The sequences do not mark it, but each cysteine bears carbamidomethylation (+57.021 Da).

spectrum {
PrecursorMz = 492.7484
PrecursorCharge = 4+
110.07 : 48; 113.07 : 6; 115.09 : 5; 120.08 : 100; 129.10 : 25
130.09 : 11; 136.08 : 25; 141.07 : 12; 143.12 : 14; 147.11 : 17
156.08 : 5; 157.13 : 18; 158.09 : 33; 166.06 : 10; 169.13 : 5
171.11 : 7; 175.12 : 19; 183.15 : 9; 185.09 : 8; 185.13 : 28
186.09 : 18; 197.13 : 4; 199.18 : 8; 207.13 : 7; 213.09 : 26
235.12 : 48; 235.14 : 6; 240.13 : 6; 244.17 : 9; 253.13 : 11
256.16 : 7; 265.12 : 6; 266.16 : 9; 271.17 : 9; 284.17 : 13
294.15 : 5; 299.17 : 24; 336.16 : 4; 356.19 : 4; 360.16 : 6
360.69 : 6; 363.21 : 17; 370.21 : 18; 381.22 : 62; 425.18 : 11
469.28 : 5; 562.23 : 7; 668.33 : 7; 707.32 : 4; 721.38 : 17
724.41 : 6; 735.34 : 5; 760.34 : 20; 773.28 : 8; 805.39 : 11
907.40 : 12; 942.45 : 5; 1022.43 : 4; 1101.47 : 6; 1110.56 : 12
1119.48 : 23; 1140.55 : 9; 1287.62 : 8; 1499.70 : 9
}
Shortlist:
  NALAVPDFPTHHATDPHK (very strong, 99%)
Modifications: none | Elemental formula: C88H130N26O26 | Bond coverage: 12 of 17 | Measured neutral mass: 1966.964 Da | Order taken from the database: N1-A2, P6-D7, P9-T10, A13-D15
Peaks accounted for:
m/z 147.11: y1
m/z 284.17: y2
m/z 381.22: y3
m/z 668.33: y6
m/z 805.39: y7
m/z 942.45: y8
m/z 1140.55: y10
m/z 1287.62: y11
m/z 1499.70: y13
m/z 186.09: b2
m/z 299.17: b3
m/z 370.21: b4
m/z 469.28: b5
m/z 129.10: y1-H2O
m/z 130.09: y1-NH3
m/z 266.16: y2-H2O
m/z 363.21: y3-H2O
m/z 158.09: a2
m/z 271.17: a3
m/z 143.12: internal-AV-CO
m/z 157.13: internal-AL-CO
m/z 169.13: internal-VP-CO
m/z 171.11: internal-AV
m/z 185.09: internal-PD-CO
m/z 185.13: internal-AL
m/z 197.13: internal-VP
m/z 213.09: internal-PD
m/z 235.12: internal-PH
m/z 256.16: internal-ALA
m/z 360.16: internal-PDF
m/z 425.18: internal-HATD
m/z 110.07: Imm-H
m/z 120.08: Imm-F

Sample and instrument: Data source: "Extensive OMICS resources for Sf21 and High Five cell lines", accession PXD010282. The study covers Spodoptera frugiperda and Trichoplusia ni. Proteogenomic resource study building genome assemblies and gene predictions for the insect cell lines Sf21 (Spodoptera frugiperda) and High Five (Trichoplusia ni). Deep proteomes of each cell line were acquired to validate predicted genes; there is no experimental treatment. Experimental condition: strain: Sf21; material: cells; extract: tryptic peptides, high pH reversed-phase prefractionated; method: MaxQuant Andromeda peak list, HCD FTMS. The enzyme used for digestion was trypsin. The peak lists were processed by MaxQuant, which moves fragments of known charge to their 1+ m/z.